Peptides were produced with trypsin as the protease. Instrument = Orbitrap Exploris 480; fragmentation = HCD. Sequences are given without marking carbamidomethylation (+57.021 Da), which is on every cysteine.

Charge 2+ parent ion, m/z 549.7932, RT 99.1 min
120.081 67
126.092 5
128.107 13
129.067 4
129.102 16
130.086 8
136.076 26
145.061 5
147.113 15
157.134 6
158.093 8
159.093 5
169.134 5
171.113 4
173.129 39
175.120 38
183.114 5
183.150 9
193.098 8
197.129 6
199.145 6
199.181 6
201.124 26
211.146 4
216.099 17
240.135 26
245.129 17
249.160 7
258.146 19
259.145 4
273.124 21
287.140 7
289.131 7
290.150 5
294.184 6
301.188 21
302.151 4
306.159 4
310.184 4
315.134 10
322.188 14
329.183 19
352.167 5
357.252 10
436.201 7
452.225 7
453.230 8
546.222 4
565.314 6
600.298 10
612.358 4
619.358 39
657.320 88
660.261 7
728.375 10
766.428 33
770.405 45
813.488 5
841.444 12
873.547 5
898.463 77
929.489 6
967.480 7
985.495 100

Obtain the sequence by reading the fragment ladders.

With m/z 549.7932 and charge 2+, the precursor has a neutral mass of 1097.572 Da.

y ladder, read from the C-terminal end, beginning with water plus a proton (19.018):
y1 175.120: +156.102 = R
y2 306.159: +131.039 = M
y3 453.230: +147.071 = F
y4 600.298: +147.068 = F
y5 657.320: +57.022 = G
y6 770.405: +113.085 = L/I
y7 841.444: +71.039 = A
y8 898.463: +57.019 = G
y9 985.495: +87.032 = S
The gap from the last y ion to the whole peptide (MH+) is 113.08, which corresponds to L/I

b ions, from the N-terminus, starting at a proton (1.007):
b2 201.124: +200.117 = a gap consistent with L/I + S, or T + V
b3 258.146: +57.022 = G
b4 329.183: +71.037 = A

The peptide matched here is ISGAIGFFMR; its mass is calculated as 1097.569 Da. The steps do not tell L from I, so the letters chosen there are not shown by the ladders.

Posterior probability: 99%
Peak identities: {"y9": 985.495, "y5": 657.320, "y8": 898.463, "imm(F)": 120.081, "y6": 770.405, "a2": 173.129, "y1": 175.120, "b2": 201.124, "b3-H2O": 240.135, "a4": 301.188, "b3": 258.146, "b4": 329.183, "int. SGA": 216.099, "y7": 841.444, "y4": 600.298, "y3": 453.230, "y1-NH3": 158.093, "y2-NH3": 289.131, "y3-NH3": 436.201, "y9-H2O": 967.480, "b2-H2O": 183.114, "int. SG": 145.061, "int. GFF": 352.167, "int. IG": 171.113, "y2": 306.159, "int. GA": 129.067}